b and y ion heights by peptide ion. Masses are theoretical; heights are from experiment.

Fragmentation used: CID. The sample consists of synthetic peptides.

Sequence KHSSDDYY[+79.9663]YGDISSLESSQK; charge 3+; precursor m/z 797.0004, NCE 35
[275.171,1] <y2>
[335.643,1] <b6++>
[362.203,7] <y3>
[449.235,16] <y4>
[489.759,1] <y9++>
[538.690,5] <b8++>
[555.252,3] <b5>
[575.783,1] <y11++>
[578.278,24] <y5>
[620.221,14] <b9++>
[648.732,11] <b10++>
[657.315,8] <y12++>
[670.279,4] <b6>
[691.362,16] <y6>
[706.246,45] <b11++>
[762.788,100] <b12++>
[778.394,42] <y7>
[806.304,6] <b13++>
[833.342,1] <b7>
[849.820,10] <b14++>
[860.361,1] <y14++>
[865.426,66] <y8>
[906.362,31] <b15++>
[917.875,1] <y15++>
[970.883,54] <b16++>
[975.388,2] <y16++>
[978.510,9] <y9>
[1014.399,23] <b17++>
[1057.915,6] <b18++>
[1062.420,2] <y18++>
[1076.372,9] <b8>
[1093.537,6] <y10>
[1121.944,20] <b19++>
[1130.950,1] <y19++>
[1150.559,13] <y11>
[1239.435,5] <b9>
[1296.457,2] <b10>
[1313.622,2] <y12>
[1411.484,4] <b11>

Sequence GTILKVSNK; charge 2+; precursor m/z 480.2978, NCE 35
[147.113,6] <y1>
[159.076,5] <b2>
[261.156,8] <y2>
[272.160,23] <b3>
[288.179,3] <y5++>
[344.721,9] <y6++>
[348.188,28] <y3>
[350.224,6] <b7++>
[385.245,16] <b4>
[401.263,100] <y7++>
[447.256,64] <y4>
[451.787,16] <y8++>
[513.340,3] <b5>
[575.351,89] <y5>
[612.408,19] <b6>
[688.435,89] <y6>
[699.440,11] <b7>
[801.519,17] <y7>
[813.483,12] <b8>

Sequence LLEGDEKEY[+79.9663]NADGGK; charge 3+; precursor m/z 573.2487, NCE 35
[227.175,11] <b2>
[261.156,2] <y3>
[356.218,2] <b3>
[447.220,1] <y5>
[457.727,2] <b8++>
[528.266,3] <b5>
[531.219,3] <y9++>
[561.263,5] <y6>
[595.740,6] <y10++>
[653.253,2] <y11++>
[681.764,22] <y12++>
[729.295,5] <b12++>
[746.285,100] <y13++>
[802.827,20] <y14++>
[804.292,2] <y7>

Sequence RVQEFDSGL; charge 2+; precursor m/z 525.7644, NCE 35
[189.123,41] <y2>
[256.177,8] <b2>
[276.155,47] <y3>
[330.677,1] <b5++>
[384.235,56] <b3>
[388.190,4] <b6++>
[391.182,66] <y4>
[431.706,9] <b7++>
[460.217,38] <b8++>
[513.278,59] <b4>
[538.251,30] <y5>
[660.346,98] <b5>
[667.293,40] <y6>
[775.373,92] <b6>
[795.352,8] <y7>
[862.405,92] <b7>
[919.427,100] <b8>

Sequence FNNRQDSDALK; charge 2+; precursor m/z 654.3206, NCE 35
[260.197,8] <y2>
[262.119,3] <b2>
[331.234,41] <y3>
[446.261,5] <y4>
[466.743,3] <y8++>
[489.207,10] <b8++>
[523.765,12] <y9++>
[524.726,19] <b9++>
[532.263,10] <b4>
[533.293,64] <y5>
[580.786,16] <y10++>
[648.320,5] <y6>
[660.321,3] <b5>
[775.348,77] <b6>
[776.378,21] <y7>
[862.380,4] <b7>
[932.480,3] <y8>
[977.407,100] <b8>
[1046.522,4] <y9>
[1048.444,45] <b9>
[1160.565,11] <y10>
[1161.528,93] <b10>

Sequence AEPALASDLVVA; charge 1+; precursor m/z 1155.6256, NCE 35
[553.298,2] <b6>
[640.330,2] <b7>
[755.357,3] <b8>
[868.441,21] <b9>
[955.546,7] <y10>
[967.509,98] <b10>
[1066.578,100] <b11>
[1084.589,2] <y11>

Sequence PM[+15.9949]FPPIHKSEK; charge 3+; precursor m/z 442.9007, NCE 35
[147.113,8] <y1>
[245.095,43] <b2>
[246.145,5] <y4++>
[276.155,3] <y2>
[314.674,30] <y5++>
[363.187,16] <y3>
[371.216,3] <y6++>
[392.164,22] <b3>
[418.710,35] <b7++>
[419.743,16] <y7++>
[468.269,38] <y8++>
[482.757,19] <b8++>
[489.217,32] <b4>
[491.282,24] <y4>
[526.273,11] <b9++>
[541.803,100] <y9++>
[586.269,8] <b5>
[590.795,57] <b10++>
[615.321,41] <y10++>
[628.341,30] <y5>
[699.353,27] <b6>
[741.425,5] <y6>
[836.412,3] <b7>
[838.478,14] <y7>
[935.531,3] <y8>

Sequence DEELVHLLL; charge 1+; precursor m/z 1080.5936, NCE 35
[374.119,1] <b3>
[487.203,3] <b4>
[495.329,11] <y4>
[586.272,5] <b5>
[594.397,3] <y5>
[707.481,2] <y6>
[723.331,31] <b6>
[836.415,90] <b7>
[949.499,100] <b8>
[965.567,5] <y8>